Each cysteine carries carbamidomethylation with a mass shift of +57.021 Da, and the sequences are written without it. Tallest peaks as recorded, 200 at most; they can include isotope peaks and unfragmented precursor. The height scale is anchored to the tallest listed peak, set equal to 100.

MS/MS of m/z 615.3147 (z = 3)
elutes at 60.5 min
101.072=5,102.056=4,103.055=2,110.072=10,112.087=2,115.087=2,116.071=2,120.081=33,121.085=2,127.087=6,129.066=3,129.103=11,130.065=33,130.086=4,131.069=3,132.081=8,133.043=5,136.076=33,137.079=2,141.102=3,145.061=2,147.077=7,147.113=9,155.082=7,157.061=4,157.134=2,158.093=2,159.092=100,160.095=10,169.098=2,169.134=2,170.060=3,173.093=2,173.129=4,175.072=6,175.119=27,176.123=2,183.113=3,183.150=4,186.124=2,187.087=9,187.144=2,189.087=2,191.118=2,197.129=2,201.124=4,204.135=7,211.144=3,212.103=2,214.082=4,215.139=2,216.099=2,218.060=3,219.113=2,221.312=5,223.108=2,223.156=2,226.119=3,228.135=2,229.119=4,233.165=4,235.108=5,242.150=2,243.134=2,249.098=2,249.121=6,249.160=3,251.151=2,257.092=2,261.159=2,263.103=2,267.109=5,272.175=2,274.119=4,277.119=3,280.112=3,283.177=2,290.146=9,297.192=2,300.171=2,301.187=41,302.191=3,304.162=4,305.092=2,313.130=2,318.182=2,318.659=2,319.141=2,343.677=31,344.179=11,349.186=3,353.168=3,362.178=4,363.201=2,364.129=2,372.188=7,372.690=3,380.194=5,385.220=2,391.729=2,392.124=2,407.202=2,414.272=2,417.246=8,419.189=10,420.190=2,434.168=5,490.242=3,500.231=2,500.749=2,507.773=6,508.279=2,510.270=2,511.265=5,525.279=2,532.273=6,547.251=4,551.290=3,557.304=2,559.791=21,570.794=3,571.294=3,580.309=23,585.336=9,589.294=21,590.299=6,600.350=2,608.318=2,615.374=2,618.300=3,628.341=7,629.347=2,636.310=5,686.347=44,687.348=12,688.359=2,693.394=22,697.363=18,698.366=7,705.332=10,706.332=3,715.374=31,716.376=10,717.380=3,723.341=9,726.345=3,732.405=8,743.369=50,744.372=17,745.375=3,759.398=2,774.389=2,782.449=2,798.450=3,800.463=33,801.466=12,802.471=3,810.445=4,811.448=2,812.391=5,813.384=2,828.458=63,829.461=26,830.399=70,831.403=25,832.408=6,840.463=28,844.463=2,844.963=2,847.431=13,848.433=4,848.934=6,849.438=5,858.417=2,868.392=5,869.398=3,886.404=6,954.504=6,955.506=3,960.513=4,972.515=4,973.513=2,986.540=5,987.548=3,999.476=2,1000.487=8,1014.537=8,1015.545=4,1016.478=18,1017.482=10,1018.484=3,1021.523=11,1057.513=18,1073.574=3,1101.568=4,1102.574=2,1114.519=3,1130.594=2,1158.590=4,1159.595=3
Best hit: LRN(deam)ATASLWSGPGLEDR [0.99]
Calculated monoisotopic mass: 1842.9224 Da | Precursor error: -0.1 ppm | Bonds covered: 13 of 16 | From protein: Laminin subunit beta-3 (LAMB3, Q13751) | Order taken from the database: L1-N3, A4-T5
Assigned peaks: E immonium at 102.056, R-17 immonium at 112.087, b2-17^2 at 127.087, internal-SG at 145.061, internal-GP at 155.082, y1-17 at 158.093, W immonium at 159.092, W immonium 13C at 160.095, internal-AT at 173.093, internal-SL-28 at 173.129, y1 at 175.119, y1 13C at 176.123, internal-SL-18 at 183.113, internal-SL at 201.124, internal-GPG at 212.103, internal-LE-28 at 215.139, internal-LE at 243.134, internal-LW-28 at 272.175, internal-WS at 274.119, y2 at 290.146, internal-LW at 300.171, y6^2 at 343.677, y6^2 13C at 344.179, b7-18^2 at 349.186, y7^2 at 372.188, y7^2 13C at 372.690, b3 at 385.220, y3 at 419.189, y3 13C at 420.190, y9-17^2 at 500.231, b9^2 at 507.773, b9^2 13C at 508.279, y4 at 532.273, b10^2 at 551.290, b5 at 557.304, b11-18^2 at 570.794, b11-18^2 13C at 571.294, y5 at 589.294, y5 13C at 590.299, a6 at 600.350, b6 at 628.341, b6 13C at 629.347, y6 at 686.347, y6 13C at 687.348, b7-18 at 697.363, b7-18 13C at 698.366, b7 at 715.374, b7 13C at 716.376, b7 13C2 at 717.380, y7-17 at 726.345, y7 at 743.369, y7 13C at 744.372, y7 13C2 at 745.375, a8 at 800.463, a8 13C at 801.466, a8 13C2 at 802.471, b8-18 at 810.445, b8-18 13C at 811.448, y8-18 at 812.391, b8 at 828.458, b8 13C at 829.461, y8 at 830.399, y8 13C at 831.403, y8 13C2 at 832.408, a9 at 986.540, a9 13C at 987.548, b9 at 1014.537, b9 13C at 1015.545, y9 at 1016.478, y9 13C at 1017.482, y9 13C2 at 1018.484, a10 at 1073.574, b10 at 1101.568, b10 13C at 1102.574, a11 at 1130.594, b11 at 1158.590, b11 13C at 1159.595

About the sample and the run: Material from Homo sapiens was analysed. Sample conditions: material: bladder tissue; method: LC-MS/MS, Q Exactive HF. The proteins underwent trypsin digestion. For these spectra the fragmentation method was HCD.